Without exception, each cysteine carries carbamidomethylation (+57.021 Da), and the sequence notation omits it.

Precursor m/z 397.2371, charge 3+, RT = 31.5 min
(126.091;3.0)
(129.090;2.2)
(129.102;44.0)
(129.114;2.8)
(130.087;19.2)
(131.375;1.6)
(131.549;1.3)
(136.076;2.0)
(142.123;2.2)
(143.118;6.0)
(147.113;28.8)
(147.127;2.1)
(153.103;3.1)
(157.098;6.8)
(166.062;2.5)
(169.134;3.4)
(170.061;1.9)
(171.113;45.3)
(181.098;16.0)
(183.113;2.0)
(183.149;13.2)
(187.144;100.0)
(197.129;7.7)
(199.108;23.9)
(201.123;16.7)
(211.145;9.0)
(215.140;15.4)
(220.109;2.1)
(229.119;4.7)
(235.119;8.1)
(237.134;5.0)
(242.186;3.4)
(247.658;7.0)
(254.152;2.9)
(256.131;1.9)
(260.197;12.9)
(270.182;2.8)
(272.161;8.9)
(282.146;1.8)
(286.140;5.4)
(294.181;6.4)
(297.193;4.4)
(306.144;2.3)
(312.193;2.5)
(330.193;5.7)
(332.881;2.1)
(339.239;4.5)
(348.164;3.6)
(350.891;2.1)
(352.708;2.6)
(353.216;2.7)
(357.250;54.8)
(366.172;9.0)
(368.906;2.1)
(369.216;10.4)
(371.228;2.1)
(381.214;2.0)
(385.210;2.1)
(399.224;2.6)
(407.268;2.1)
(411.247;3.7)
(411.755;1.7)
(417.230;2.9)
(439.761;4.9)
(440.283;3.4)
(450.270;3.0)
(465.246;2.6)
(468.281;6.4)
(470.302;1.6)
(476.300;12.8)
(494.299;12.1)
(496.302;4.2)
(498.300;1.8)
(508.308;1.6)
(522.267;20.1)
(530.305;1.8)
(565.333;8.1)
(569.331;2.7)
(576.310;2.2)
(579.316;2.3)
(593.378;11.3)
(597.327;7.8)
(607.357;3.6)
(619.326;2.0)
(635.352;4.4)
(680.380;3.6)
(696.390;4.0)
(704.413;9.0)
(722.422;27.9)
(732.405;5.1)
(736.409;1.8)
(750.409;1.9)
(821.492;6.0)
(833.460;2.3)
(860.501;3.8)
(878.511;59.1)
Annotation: y1 +K (147.11) | y2 +L (260.20) | y3 +P (357.25) | y4²⁺ +H (247.66) | y5 +V (593.38) | y5²⁺ (297.19) | y6 +E (722.42) | y7 +V (821.49) | y7²⁺ (411.25) | y8 +G (878.51) | y8²⁺ (439.76) | y9²⁺ +L (496.30) | b2 +PT (199.11) | b3 +L (312.19) | b4 +G (369.22) | b5 +V (468.28) | b6 +E (597.33) | b7 +V (696.39) | b8 +H (833.46) | b8²⁺ (417.23) | y1-H2O (129.10) | y1-NH3 (130.09) | y2-H2O (242.19) | y3-H2O (339.24) | y4-H2O (476.30) | y6-H2O (704.41) | y6-H2O²⁺ (352.71) | y8-H2O (860.50) | b2-H2O (181.10) | b3-H2O (294.18) | b5-H2O (450.27) | b6-H2O (579.32) | a2 (171.11) | a6 (569.33) | int. GV (157.10) | int. PL-CO (183.15) | int. TL-CO (187.14) | int. TL-H2O (197.13) | int. VE-CO (201.12) | int. PL (211.15) | int. TL (215.14) | int. VE (229.12) | int. HP (235.12) | int. VH (237.13) | int. TLG-H2O (254.15) | int. LGV (270.18) | int. TLG (272.16) | int. GVE (286.14) | int. TLGV (371.23) | int. GVEV (385.21) | int. LGVE (399.22) | int. VEVH (465.25)
Leading candidate: PTLGVEVHPLK
Match probability: 0.99
Close rivals: -
Mods: none
Calculated mass: 1188.6867 Da
Precursor error: +2.4 ppm
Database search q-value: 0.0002

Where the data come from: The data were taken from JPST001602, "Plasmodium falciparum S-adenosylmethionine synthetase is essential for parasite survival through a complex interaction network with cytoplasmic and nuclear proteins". Sample conditions: organism: Plasmodium falciparum; strain: NF54; extract: streptavidin pull-down of biotinylated proteins; method: nanoLC-MS/MS Orbitrap Exploris 480 DDA positive mode. Digestion protease: trypsin. The technique used to fragment the peptides was HCD.